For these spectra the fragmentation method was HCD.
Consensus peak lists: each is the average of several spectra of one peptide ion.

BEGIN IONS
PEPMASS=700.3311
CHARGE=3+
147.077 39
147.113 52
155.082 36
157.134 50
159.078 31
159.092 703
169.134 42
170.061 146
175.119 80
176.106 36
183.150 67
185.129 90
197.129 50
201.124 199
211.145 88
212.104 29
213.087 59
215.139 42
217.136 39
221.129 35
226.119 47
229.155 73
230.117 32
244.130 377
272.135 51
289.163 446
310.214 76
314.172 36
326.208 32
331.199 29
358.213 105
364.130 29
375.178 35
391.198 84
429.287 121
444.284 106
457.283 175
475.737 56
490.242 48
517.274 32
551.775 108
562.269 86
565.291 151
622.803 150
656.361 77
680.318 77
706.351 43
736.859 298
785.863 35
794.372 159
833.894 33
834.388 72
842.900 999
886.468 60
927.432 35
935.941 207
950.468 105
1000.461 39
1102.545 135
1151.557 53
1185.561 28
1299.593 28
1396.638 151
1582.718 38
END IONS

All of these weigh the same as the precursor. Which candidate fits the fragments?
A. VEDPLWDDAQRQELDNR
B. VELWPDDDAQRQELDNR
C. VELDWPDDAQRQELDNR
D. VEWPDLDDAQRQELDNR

Option D: VEWPDLDDAQRQELDNR.

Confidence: confident, 99%
Assignments:
159.092	imm. W
175.119	y1
201.124	a2
213.087	PD internal
272.135	y2-NH3
289.163	y2
517.274	y4
562.269	y14^3
565.291	y9^2
622.803	y10^2
680.318	y11^2
736.859	y12^2
785.863	y13-NH3^2
794.372	y13^2
833.894	y14-H2O^2
834.388	y14-NH3^2
842.900	y14^2
927.432	y15-NH3^2
935.941	y15^2
1000.461	y16^2
1582.718	b13